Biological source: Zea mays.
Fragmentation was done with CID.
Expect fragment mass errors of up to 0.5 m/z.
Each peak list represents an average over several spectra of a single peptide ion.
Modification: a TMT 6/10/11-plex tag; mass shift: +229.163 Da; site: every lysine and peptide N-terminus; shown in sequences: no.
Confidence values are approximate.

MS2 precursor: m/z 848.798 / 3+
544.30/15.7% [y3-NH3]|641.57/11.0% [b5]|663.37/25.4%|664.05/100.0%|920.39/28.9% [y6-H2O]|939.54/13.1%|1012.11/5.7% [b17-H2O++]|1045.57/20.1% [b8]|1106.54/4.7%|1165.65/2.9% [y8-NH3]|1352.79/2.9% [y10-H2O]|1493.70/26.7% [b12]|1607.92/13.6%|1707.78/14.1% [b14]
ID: AALVGLYQETSMLTFEGQK
Conf.: 0.60